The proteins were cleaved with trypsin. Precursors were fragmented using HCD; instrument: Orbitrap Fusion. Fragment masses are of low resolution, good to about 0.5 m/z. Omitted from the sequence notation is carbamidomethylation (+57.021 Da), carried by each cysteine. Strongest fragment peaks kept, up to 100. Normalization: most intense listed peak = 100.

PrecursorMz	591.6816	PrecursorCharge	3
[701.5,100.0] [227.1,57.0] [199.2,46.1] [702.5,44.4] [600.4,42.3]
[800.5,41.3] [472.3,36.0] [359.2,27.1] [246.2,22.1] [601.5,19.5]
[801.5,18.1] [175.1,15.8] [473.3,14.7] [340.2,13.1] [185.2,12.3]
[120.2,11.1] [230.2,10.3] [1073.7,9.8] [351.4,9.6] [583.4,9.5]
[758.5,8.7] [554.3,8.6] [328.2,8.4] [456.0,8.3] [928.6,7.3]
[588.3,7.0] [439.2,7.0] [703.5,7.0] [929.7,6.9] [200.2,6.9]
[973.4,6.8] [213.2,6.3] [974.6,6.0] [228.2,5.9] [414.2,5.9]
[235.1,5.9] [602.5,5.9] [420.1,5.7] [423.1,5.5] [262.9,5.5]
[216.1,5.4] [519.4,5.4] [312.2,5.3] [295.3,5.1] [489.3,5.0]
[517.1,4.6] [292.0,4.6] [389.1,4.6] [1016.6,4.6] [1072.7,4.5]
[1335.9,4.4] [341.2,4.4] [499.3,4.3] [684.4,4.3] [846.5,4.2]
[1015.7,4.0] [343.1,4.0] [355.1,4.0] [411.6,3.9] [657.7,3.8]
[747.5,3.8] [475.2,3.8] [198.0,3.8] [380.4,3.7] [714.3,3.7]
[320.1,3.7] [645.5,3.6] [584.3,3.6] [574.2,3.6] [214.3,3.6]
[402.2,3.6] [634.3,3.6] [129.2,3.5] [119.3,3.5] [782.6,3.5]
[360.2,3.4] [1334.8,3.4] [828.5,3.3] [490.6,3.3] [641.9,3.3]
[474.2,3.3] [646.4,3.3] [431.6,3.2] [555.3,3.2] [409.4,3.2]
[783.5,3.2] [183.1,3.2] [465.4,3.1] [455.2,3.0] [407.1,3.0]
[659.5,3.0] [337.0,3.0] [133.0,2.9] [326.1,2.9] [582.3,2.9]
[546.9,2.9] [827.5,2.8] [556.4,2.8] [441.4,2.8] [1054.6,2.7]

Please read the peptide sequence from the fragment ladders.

The uncharged mass of the precursor at m/z 591.6816 (3+) is 1772.023 Da.

The y series goes from the C-terminus, and its starting value is water plus a proton (19.018):
y1 175.1: +156.1 = R
y2 246.2: +71.1 = A
y3 359.2: +113.0 = L/I
y4 472.3: +113.1 = L/I
y5 600.4: +128.1 = K/Q
y7 800.5: +200.1 = a mass that would fit A + E, or L/I + S, or T + V
y8 928.6: +128.1 = K/Q
y9 1015.7: +87.1 = S
y? 1334.8: +319.1 = a mass that would fit R + Y
Difference between MH+ and the last y ion: 438.2 = a gap, not read here

b ions, from the N-terminus, starting at a proton (1.007):
b2 227.1: +226.1 = a mass that would fit E + P, or L/I + L/I
b3 340.2: +113.1 = L/I
b4 439.2: +99.0 = V
b5 554.3: +115.1 = D
b7 758.5: +204.2 = a mass that would fit F + G, or G + M(+15.99)

What the steps support is [226.1 Da]LVD[204.2 Da]S(K/Q)[200.1 Da](K/Q)LLAR; they leave the rest open. L is written for L/I.

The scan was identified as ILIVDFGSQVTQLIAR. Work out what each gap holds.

- IL: calculated 226.168, observed 226.1
- FG: calculated 204.090, observed 204.2
- VT: calculated 200.116, observed 200.1
Calculated mass 1772.020 Da; observed 1772.023 Da.

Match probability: 99%
Fragment matches:
imm F: 120.2
y1: 175.1
a2: 199.2
b2: 227.1
y2: 246.2
a3: 312.2
b3: 340.2
y6^2 or b6^2: 351.4
y3: 359.2
y3 isotope: 360.2
b4: 439.2
y8-H2O^2: 456.0
y4: 472.3
y4 isotope: 473.3
b5: 554.3
b5 isotope: 555.3
y5-NH3: 583.4
y5-NH3 isotope: 584.3
y5: 600.4
y5 isotope: 601.5
y6 or b6: 701.5
b7: 758.5
y7: 800.5
y7 isotope: 801.5
b8-H2O: 827.5
y8: 928.6
y9: 1015.7
y12: 1334.8